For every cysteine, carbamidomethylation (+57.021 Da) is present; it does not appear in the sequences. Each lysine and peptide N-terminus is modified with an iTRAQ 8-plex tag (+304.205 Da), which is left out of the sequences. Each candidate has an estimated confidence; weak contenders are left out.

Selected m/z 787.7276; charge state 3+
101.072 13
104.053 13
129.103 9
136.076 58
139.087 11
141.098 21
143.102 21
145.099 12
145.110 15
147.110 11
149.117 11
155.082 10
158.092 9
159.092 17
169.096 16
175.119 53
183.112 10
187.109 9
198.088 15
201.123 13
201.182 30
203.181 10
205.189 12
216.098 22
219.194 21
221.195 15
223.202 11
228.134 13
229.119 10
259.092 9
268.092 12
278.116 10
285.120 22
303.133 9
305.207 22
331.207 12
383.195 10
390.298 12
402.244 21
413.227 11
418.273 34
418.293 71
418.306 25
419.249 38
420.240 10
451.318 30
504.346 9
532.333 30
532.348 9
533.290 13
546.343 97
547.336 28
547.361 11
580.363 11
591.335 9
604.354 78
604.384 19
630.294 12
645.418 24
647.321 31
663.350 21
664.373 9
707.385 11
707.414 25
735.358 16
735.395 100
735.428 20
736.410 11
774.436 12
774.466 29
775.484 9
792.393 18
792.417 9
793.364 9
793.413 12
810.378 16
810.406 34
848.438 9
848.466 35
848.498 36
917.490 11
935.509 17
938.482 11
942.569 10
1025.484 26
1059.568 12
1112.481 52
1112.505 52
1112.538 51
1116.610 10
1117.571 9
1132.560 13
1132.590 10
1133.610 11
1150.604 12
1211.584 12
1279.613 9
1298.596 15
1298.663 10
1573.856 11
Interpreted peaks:
m/z 175.119: y1
m/z 331.207: y3
m/z 402.244: y4
m/z 533.290: y5
m/z 647.321: y6
m/z 810.406: y7
m/z 1025.484: y9
m/z 1112.505: y10
m/z 1211.584: y11
m/z 1298.596: y12
m/z 418.293: b1
m/z 547.336: b2
m/z 604.354: b3
m/z 735.395: b4
m/z 848.498: b5
m/z 935.509: b6
m/z 1150.604: b8
m/z 158.092: y1-NH3
m/z 630.294: y6-NH3
m/z 793.364: y7-NH3
m/z 917.490: b6-H2O
m/z 1132.590: b8-H2O
m/z 390.298: a1
m/z 228.134: int. AGV
m/z 104.053: Imm-M
m/z 136.076: Imm-Y
Leading candidate: LEGMLSQSVSSQYNMAGVR
How sure: confident
Not ruled out: none
PTMs: only the fixed ones | Molecular formula: C92[13C]7H165N28[15N]O33S2 | Calculated monoisotopic mass: 2360.1771 Da | Precursor mass error: -6.8 ppm | Explained intensity: 37% | Bond coverage: 16 of 18 | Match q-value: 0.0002 | From protein: Methylosome subunit pICln (CLNS1A, A0ABI8AGU2) | Protein positions: 188-206 | Precursor neutral mass: 2360.161 Da | Residues the ladder does not order: S11-Q12, G17-V18

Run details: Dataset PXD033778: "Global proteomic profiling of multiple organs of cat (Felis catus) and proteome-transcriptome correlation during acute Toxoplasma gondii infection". Biological source: Felis catus. Conditions of this sample: time: 7 days post-infection. Digestion: trypsin. Instrument used: TripleTOF 5600.